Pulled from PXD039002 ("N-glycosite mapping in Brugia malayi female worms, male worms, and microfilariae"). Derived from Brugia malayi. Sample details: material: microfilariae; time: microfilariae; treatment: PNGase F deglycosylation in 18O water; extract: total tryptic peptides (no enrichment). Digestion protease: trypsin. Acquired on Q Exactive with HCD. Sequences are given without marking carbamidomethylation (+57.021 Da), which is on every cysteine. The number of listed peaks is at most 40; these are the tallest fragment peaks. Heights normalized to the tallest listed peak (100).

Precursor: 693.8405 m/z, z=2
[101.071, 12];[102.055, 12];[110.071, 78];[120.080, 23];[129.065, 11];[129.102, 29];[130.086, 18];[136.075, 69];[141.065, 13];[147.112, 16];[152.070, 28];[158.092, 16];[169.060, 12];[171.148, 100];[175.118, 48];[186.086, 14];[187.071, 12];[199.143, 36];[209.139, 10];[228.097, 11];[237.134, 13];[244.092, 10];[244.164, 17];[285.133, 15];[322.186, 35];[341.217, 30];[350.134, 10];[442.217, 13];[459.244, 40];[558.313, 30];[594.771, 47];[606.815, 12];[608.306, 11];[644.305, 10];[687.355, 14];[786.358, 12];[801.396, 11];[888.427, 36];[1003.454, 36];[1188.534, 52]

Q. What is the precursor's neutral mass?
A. 1385.666 Da = 2 × (m/z − 1.00728).

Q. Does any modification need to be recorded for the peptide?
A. Modifications to report: none.

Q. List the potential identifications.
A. {"VVGQDSNEVHFR": 0.99}

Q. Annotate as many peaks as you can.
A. [(171.148, "a2"), (110.071, "immonium H"), (1188.534, "y10"), (175.118, "y1"), (594.771, "y10^2"), (459.244, "y3"), (199.143, "b2"), (888.427, "y7"), (1003.454, "y8"), (322.186, "y2"), (558.313, "y4"), (120.080, "immonium F"), (158.092, "y1-17"), (285.133, "int(HF)"), (687.355, "y5"), (186.086, "int(GQ)"), (442.217, "y3-17"), (237.134, "int(VH)"), (101.071, "immonium Q"), (102.055, "immonium E"), (801.396, "y6"), (244.092, "int(QD)"), (209.139, "int(VH-28)"), (644.305, "y11^2")]

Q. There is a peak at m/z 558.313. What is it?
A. Ion y4 is the peak at m/z 558.313: the last 4 residues (VHFR), charge 1+.